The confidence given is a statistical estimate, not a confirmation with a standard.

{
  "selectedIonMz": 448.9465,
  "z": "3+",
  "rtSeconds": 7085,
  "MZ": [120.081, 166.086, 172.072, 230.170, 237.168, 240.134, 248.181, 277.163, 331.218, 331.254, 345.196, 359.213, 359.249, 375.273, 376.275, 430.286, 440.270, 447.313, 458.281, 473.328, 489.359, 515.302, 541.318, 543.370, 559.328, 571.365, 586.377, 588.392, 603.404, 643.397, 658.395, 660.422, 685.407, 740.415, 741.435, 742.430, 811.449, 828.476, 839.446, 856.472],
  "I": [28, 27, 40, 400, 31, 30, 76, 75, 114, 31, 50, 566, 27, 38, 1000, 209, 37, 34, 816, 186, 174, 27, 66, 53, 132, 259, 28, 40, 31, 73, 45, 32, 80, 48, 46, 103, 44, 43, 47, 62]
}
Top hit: [TMT6plex]-EVINGNIK[TMT6plex] (99%)
Modifications: a TMT 6/10/11-plex tag on the N-terminus and a TMT 6/10/11-plex tag on K8 | Chemical formula: C54[13C]8H107N13[15N]2O17 | Calculated monoisotopic mass: 1343.8178 Da | Precursor error: -0.1 ppm | Intensity explained: 80% | Protein match: Eukaryotic translation initiation factor 3 subunit G (EIF3G, O75821) | Position in protein: 58-65 | Organism: Homo sapiens | Precursor neutral mass: 1343.818 Da
Interpreted peaks: 376.275 y(1); 458.281 b(2); 359.213 b(1); 230.170 intact tag; 571.365 b(3); 430.286 a(2); 489.359 y(2); 331.218 a(1); 742.430 b(5); 685.407 b(4); 643.397 y(4)-NH3; 856.472 b(6); 543.370 a(3); 839.446 b(6)-NH3; 828.476 a(6); 172.072 int(NG); 440.270 b(2)-H2O; 660.422 y(4); 603.404 y(3); 586.377 y(3)-NH3; 359.249 y(1)-NH3

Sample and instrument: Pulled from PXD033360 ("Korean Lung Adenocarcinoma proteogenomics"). The material is from Homo sapiens. Sample conditions: material: lung tissue; clinical group: never-smoker lung adenocarcinoma without EGFR or ALK alteration; extract: tryptic peptides, high-pH reversed-phase fraction, global proteome; fraction: 21. Digestion: trypsin. Spectra were acquired by HCD fragmentation; the instrument was Q Exactive.